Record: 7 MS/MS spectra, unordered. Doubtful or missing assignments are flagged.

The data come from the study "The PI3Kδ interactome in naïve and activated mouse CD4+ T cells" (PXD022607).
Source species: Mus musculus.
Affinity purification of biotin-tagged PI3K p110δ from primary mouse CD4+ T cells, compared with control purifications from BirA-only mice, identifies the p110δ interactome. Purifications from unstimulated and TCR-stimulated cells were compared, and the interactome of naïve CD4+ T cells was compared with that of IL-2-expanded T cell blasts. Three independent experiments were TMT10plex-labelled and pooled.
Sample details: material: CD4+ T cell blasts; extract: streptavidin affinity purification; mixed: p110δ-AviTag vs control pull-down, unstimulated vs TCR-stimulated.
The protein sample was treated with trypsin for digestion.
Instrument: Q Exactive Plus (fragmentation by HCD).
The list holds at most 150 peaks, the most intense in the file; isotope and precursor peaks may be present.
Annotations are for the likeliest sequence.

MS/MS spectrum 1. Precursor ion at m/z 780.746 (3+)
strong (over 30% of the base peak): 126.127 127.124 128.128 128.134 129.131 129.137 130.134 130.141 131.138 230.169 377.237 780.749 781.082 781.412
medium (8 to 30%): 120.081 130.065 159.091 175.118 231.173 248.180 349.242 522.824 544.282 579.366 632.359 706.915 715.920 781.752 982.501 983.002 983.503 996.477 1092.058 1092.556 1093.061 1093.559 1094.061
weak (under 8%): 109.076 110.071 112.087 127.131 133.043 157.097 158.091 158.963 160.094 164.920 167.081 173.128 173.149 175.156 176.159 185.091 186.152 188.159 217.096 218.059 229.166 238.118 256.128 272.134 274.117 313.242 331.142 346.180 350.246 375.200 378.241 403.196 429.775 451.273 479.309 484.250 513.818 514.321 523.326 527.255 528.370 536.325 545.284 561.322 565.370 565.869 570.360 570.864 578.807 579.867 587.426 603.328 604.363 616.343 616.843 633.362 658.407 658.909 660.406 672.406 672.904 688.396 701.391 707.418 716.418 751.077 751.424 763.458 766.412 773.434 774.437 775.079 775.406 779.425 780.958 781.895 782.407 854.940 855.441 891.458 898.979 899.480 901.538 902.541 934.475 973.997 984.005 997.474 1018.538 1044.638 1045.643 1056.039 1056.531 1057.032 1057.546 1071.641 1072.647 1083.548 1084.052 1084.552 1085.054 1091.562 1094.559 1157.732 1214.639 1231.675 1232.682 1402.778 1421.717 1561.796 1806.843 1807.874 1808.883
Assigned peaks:
  175.118 y1 +R
  346.180 y3 +GN
  544.282 y5 +PT
  901.538 y6 +K[TMT6plex]
  451.273 y6(2+)
  1071.641 y8 +GL
  536.325 y8(2+)
  1231.675 y9 +C[Carbamidomethyl]
  616.343 y9(2+)
  701.391 y11(2+) +GI
  1561.796 y12 +C[Carbamidomethyl]
  854.940 y13(2+) +F
  982.501 y16(2+) +PSA
  377.237 b1 +[TMT6plex]-F
  561.322 b3 +PS
  632.359 b4 +A
  996.477 b7 +FC[Carbamidomethyl]G
  898.979 b12(2+)
  158.091 y1-17
  272.134 y2-17
  527.255 y5-17
  1214.639 y9-17
  973.997 y16-17(2+)
  349.242 a1
  604.363 a4
  775.079 p-17(3+)
  780.749 p(3+)
  238.118 internal-PSA-18
  256.128 internal-PSA
  331.142 internal-C[Carbamidomethyl]GI
  403.196 internal-PSAF
  528.370 internal-GLK[TMT6plex]
  688.396 internal-C[Carbamidomethyl]GLK[TMT6plex]
  112.087 imm. R-17
  120.081 imm. F
  133.043 imm. C(cam)
  230.169 cleaved tag
  126.127 reporter ion
  127.124 reporter ion
  127.131 reporter ion
  128.128 reporter ion
  128.134 reporter ion
  129.131 reporter ion
  129.137 reporter ion
  130.134 reporter ion
  130.141 reporter ion
  131.138 reporter ion
  231.173 cleaved tag iso1
  350.246 a1 iso1
  378.241 b1 iso1
  545.284 y5 iso1
  616.843 y9(2+) iso1
  633.362 b4 iso1
  781.082 p(3+) iso1
  781.412 p(3+) iso2
  781.752 p(3+) iso3
  855.441 y13(2+) iso1
  899.480 b12(2+) iso1
  902.541 y6 iso1
  983.002 y16(2+) iso1
  983.503 y16(2+) iso2
  984.005 y16(2+) iso3
  997.474 b7 iso1
  1072.647 y8 iso1
  1232.682 y9 iso1
Best candidate: [TMT6plex]-FPSAFC[Carbamidomethyl]GIC[Carbamidomethyl]GLK[TMT6plex]PTGNR
Estimated probability: 99%
Could also be: none
Calculated monoisotopic mass: 2339.2284 Da | Protein match: Fatty-acid amide hydrolase 1 (Faah, O08914) | Organism: Mus musculus

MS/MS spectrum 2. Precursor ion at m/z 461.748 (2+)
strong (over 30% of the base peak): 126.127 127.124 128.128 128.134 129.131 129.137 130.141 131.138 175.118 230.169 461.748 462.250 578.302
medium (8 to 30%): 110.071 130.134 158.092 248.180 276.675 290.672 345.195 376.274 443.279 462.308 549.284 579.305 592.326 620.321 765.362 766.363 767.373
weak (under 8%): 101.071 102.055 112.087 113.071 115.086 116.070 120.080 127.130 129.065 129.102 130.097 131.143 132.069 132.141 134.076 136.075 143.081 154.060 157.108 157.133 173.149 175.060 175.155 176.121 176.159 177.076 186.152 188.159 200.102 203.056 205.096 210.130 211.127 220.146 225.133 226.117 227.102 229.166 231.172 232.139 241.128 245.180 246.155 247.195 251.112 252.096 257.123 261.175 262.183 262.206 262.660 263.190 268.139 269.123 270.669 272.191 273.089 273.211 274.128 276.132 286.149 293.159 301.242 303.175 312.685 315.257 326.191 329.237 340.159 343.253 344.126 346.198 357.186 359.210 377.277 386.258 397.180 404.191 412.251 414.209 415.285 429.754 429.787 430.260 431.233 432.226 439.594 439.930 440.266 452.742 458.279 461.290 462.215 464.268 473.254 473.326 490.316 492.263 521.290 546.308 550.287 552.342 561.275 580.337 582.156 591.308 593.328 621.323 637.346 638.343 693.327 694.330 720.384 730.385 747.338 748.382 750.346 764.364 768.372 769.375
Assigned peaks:
  175.118 y1 +R
  232.139 y2 +G
  303.175 y3 +A
  578.302 y6 +GFA
  345.195 b1 +[TMT6plex]-D
  549.284 b3 +GF
  620.321 b4 +A
  748.382 b6 +AG
  157.108 y1-18
  158.092 y1-17
  286.149 y3-17
  357.186 y4-17
  561.275 y6-17
  592.326 a4
  720.384 a6
  452.742 p-18(2+)
  461.748 p(2+)
  200.102 internal-AAG
  276.132 internal-GFA
  112.087 imm. R-17
  120.080 imm. F
  230.169 cleaved tag
  126.127 reporter ion
  127.124 reporter ion
  127.130 reporter ion
  128.128 reporter ion
  128.134 reporter ion
  129.131 reporter ion
  129.137 reporter ion
  130.134 reporter ion
  130.141 reporter ion
  131.138 reporter ion
  131.143 reporter ion
  132.141 reporter ion iso1
  176.121 y1 iso1
  231.172 cleaved tag iso1
  346.198 b1 iso1
  462.250 p(2+) iso1
  550.287 b3 iso1
  579.305 y6 iso1
  593.328 a4 iso1
  621.323 b4 iso1
Best candidate: [TMT6plex]-DGFAAGR
Estimated probability: 60%
Could also be: [TMT6plex]-DFGAAGR [35%]

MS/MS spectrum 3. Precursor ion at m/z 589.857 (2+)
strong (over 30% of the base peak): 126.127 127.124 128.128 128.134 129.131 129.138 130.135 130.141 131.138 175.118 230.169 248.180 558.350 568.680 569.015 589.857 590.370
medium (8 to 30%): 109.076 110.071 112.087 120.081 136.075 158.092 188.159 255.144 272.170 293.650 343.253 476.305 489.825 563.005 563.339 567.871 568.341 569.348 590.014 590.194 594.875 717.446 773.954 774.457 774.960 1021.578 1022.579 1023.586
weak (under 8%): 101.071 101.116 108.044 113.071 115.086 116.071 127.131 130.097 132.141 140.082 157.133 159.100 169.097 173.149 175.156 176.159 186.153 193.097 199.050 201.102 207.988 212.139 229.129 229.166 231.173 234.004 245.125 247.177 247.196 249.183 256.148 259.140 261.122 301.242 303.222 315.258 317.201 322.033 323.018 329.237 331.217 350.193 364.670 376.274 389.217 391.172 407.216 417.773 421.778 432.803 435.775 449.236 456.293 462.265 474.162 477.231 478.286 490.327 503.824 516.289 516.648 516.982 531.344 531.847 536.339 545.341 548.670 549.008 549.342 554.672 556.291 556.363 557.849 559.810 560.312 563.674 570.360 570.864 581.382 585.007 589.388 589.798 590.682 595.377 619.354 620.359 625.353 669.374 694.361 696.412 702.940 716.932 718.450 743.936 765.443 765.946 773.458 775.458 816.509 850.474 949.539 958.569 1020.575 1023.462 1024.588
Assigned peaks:
  175.118 y1 +R
  462.265 y4 +VTS
  850.474 y7 +FLQ
  329.237 b1 +[TMT6plex]-V
  476.305 b2 +F
  717.446 b4 +LQ
  816.509 b5 +V
  158.092 y1-17
  245.125 y2-17
  301.242 a1
  589.857 p(2+)
  101.071 imm. Q
  112.087 imm. R-17
  120.081 imm. F
  230.169 cleaved tag
  126.127 reporter ion
  127.124 reporter ion
  127.131 reporter ion
  128.128 reporter ion
  128.134 reporter ion
  129.131 reporter ion
  129.138 reporter ion
  130.135 reporter ion
  130.141 reporter ion
  131.138 reporter ion
  132.141 reporter ion iso1
  231.173 cleaved tag iso1
  718.450 b4 iso1
Best candidate: [TMT6plex]-VFLQVTSR
Estimated probability: 90%
Could also be: none
Calculated monoisotopic mass: 1177.7022 Da | Protein match: Tubulin-specific chaperone C (Tbcc, Q8VCN9) | Organism: Mus musculus

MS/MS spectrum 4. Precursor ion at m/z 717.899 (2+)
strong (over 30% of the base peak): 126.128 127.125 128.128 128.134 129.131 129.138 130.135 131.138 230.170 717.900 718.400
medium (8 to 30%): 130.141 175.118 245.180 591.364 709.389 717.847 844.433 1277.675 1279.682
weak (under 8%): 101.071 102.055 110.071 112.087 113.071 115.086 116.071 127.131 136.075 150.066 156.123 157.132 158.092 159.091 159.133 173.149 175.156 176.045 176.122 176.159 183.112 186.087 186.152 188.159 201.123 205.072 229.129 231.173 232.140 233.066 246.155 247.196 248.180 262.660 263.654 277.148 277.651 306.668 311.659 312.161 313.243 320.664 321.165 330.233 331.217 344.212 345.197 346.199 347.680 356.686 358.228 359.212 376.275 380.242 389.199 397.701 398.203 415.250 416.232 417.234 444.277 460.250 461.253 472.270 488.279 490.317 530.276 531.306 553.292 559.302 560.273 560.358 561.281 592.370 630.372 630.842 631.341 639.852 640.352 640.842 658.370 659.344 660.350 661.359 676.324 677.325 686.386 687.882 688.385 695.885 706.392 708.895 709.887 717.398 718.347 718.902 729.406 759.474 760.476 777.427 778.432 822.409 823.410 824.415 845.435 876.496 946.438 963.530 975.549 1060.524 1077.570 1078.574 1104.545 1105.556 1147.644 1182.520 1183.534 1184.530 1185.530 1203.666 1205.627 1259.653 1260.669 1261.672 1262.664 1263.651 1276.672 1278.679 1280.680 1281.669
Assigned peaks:
  376.275 y1 +K[TMT6plex]
  490.317 y2 +N
  591.364 y3 +T
  706.392 y4 +D
  777.427 y5 +A
  876.496 y6 +V
  963.530 y7 +S
  1077.570 y8 +N
  358.228 b1 +[TMT6plex]-Q
  472.270 b2 +N
  559.302 b3 +S
  658.370 b4 +V
  729.406 b5 +A
  844.433 b6 +D
  688.385 y4-18
  330.233 a1
  444.277 a2
  531.306 a3
  630.372 a4
  708.895 p-18(2+)
  709.389 p-17(2+)
  717.900 p(2+)
  101.071 imm. Q
  230.170 cleaved tag
  126.128 reporter ion
  127.125 reporter ion
  127.131 reporter ion
  128.128 reporter ion
  128.134 reporter ion
  129.131 reporter ion
  129.138 reporter ion
  130.135 reporter ion
  130.141 reporter ion
  131.138 reporter ion
  231.173 cleaved tag iso1
  592.370 y3 iso1
  709.887 p-17(2+) iso1
  718.400 p(2+) iso1
  718.902 p(2+) iso2
  778.432 y5 iso1
  845.435 b6 iso1
  1078.574 y8 iso1
Best candidate: [TMT6plex]-QNSVADTNK[TMT6plex]
Estimated probability: 99%
Could also be: none
Calculated monoisotopic mass: 1433.7880 Da | Protein match: Phosphatidylinositol-3-phosphate phosphatase MTMR1 (Mtmr1, Q9Z2C4) | Organism: Mus musculus

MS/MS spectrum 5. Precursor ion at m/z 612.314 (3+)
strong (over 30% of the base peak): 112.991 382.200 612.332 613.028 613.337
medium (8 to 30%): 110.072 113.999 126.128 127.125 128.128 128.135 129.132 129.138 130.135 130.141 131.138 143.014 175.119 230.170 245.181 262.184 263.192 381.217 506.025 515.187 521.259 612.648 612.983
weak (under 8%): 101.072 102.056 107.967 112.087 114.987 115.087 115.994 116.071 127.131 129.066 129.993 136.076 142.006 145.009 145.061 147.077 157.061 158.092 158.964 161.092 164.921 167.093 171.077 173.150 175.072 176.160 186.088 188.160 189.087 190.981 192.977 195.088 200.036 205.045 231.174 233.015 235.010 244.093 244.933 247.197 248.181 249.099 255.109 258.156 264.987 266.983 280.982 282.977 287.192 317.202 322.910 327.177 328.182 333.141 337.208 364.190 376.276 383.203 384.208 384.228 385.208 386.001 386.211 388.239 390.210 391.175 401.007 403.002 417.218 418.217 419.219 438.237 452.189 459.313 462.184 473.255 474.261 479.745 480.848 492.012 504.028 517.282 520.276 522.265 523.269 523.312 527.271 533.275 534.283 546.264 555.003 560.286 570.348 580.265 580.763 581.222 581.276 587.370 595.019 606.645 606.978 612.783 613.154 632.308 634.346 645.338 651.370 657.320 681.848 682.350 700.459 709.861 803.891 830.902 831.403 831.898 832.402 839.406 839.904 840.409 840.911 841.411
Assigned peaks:
  175.119 y1 +R
  417.218 y4 +GAN
  546.264 y5 +E
  681.848 y11(2+)
  287.192 b1 +[TMT6plex]-G
  473.255 b3 +AD
  560.286 b4 +S
  645.338 b9(2+)
  709.861 b10(2+) +E
  830.902 b13(2+) +GAN
  158.092 y1-17
  606.645 p-17(3+)
  102.056 imm. E
  112.087 imm. R-17
  230.170 cleaved tag
  126.128 reporter ion
  127.125 reporter ion
  127.131 reporter ion
  128.128 reporter ion
  128.135 reporter ion
  129.132 reporter ion
  129.138 reporter ion
  130.135 reporter ion
  130.141 reporter ion
  131.138 reporter ion
  231.174 cleaved tag iso1
  474.261 b3 iso1
  606.978 p-17(3+) iso1
  682.350 y11(2+) iso1
  831.403 b13(2+) iso1
  831.898 b13(2+) iso2
  832.402 b13(2+) iso3
Best candidate: [TMT6plex]-GADSGGEK[TMT6plex]EEGANR
Estimated probability: 90%
Could also be: none
Calculated monoisotopic mass: 1833.9223 Da | Protein match: Protein PBDC1 (Pbdc1, Q9D0B6) | Organism: Mus musculus

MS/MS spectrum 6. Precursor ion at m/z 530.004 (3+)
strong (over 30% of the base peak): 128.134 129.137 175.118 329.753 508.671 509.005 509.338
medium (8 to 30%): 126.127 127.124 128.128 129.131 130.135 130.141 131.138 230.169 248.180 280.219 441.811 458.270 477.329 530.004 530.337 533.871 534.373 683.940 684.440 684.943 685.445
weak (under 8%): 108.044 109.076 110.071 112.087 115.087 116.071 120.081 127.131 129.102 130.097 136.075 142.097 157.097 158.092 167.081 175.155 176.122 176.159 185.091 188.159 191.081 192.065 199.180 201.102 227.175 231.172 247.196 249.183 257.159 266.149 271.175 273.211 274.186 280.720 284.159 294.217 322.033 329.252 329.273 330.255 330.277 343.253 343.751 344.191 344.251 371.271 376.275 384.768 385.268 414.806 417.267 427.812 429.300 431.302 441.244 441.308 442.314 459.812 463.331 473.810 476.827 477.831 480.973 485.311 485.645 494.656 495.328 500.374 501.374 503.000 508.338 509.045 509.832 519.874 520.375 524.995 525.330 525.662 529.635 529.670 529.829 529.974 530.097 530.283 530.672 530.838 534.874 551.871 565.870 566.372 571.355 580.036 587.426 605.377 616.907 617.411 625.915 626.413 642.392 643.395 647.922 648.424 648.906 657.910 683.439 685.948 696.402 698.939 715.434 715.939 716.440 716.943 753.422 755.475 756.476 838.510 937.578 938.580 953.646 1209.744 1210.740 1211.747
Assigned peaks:
  175.118 y1 +R
  274.186 y2 +V
  458.270 y4 +PS
  571.355 y5 +L
  642.392 y6 +A
  755.475 y7 +L
  587.426 b1 +[TMT6plex]-K[TMT6plex]
  294.217 b1(2+)
  343.751 b2(2+) +V
  417.267 b3(2+) +M[Oxidation]
  473.810 b4(2+) +L
  565.870 b6(2+) +AL
  657.910 b8(2+) +PS
  158.092 y1-17
  257.159 y2-17
  344.191 y3-17
  441.244 y4-17
  838.510 y8-64
  937.578 y9-64
  953.646 b5-64
  648.906 b8-18(2+)
  698.939 b9-17(2+)
  508.671 p-64(3+)
  530.004 p(3+)
  112.087 imm. R-17
  230.169 cleaved tag
  126.127 reporter ion
  127.124 reporter ion
  127.131 reporter ion
  128.128 reporter ion
  128.134 reporter ion
  129.131 reporter ion
  129.137 reporter ion
  130.135 reporter ion
  130.141 reporter ion
  131.138 reporter ion
  176.122 y1 iso1
  231.172 cleaved tag iso1
  344.251 b2(2+) iso1
  509.005 p-64(3+) iso1
  509.338 p-64(3+) iso2
  530.337 p(3+) iso1
  530.672 p(3+) iso2
  566.372 b6(2+) iso1
  643.395 y6 iso1
  756.476 y7 iso1
  938.580 y9-64 iso1
Best candidate: [TMT6plex]-K[TMT6plex]VM[Oxidation]LALPSVR
Estimated probability: 99%
Could also be: none
Calculated monoisotopic mass: 1586.9948 Da | Protein match: Protein phosphatase 1 regulatory subunit 7 (Ppp1r7, Q3UM45) | Organism: Mus musculus

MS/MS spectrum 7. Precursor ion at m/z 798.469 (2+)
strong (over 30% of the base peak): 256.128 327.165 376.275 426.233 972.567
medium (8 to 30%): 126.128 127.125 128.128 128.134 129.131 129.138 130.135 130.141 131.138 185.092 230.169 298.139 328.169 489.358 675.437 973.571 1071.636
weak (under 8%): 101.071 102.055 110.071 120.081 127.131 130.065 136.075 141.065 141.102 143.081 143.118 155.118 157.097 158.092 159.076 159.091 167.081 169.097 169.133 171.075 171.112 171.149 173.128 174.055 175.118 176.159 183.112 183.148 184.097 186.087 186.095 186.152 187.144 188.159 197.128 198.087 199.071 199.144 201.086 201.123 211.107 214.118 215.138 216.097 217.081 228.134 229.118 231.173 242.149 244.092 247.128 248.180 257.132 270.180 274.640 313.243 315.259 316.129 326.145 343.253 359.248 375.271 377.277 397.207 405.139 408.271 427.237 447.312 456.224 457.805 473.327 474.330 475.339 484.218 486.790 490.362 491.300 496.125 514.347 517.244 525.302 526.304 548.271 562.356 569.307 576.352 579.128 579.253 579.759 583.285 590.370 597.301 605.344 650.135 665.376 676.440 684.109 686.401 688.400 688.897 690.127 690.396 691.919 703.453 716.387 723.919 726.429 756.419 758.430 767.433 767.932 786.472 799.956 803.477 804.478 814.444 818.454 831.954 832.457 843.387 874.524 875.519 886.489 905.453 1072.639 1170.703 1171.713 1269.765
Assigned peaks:
  376.275 y1 +K[TMT6plex]
  489.358 y2 +I
  675.437 y3 +W
  804.478 y4 +E
  875.519 y5 +A
  972.567 y6 +P
  486.790 y6(2+)
  1071.636 y7 +V
  1170.703 y8 +V
  1269.765 y9 +V
  185.092 b2 +[Acetyl]-AA
  256.128 b3 +A
  327.165 b4 +A
  426.233 b5 +V
  525.302 b6 +V
  359.248 y1-17
  786.472 y4-18
  167.081 b2-18
  157.097 a2
  228.134 a3
  141.102 internal-PA-28
  143.081 internal-AA
  143.118 internal-AV-28
  169.097 internal-PA
  169.133 internal-VP-28
  171.112 internal-AV
  171.149 internal-VV-28
  197.128 internal-VP
  199.144 internal-VV
  201.086 internal-AE
  214.118 internal-AAA
  242.149 internal-AAV
  270.180 internal-AVV
  298.139 internal-PAE
  316.129 internal-EW
  397.207 internal-VPAE
  484.218 internal-PAEW
  597.301 internal-PAEWI
  102.055 imm. E
  159.091 imm. W
  230.169 cleaved tag
  126.128 reporter ion
  127.125 reporter ion
  127.131 reporter ion
  128.128 reporter ion
  128.134 reporter ion
  129.131 reporter ion
  129.138 reporter ion
  130.135 reporter ion
  130.141 reporter ion
  131.138 reporter ion
  186.095 b2 iso1
  231.173 cleaved tag iso1
  257.132 b3 iso1
  328.169 b4 iso1
  377.277 y1 iso1
  427.237 b5 iso1
  490.362 y2 iso1
  526.304 b6 iso1
  676.440 y3 iso1
  973.571 y6 iso1
  1072.639 y7 iso1
  1171.713 y8 iso1
Best candidate: [Acetyl]-AAAAVVVPAEWIK[TMT6plex]
Estimated probability: 99%
Could also be: none
Calculated monoisotopic mass: 1594.9286 Da | Protein match: THO complex subunit 2 (Thoc2, B1AZI6) | Organism: Mus musculus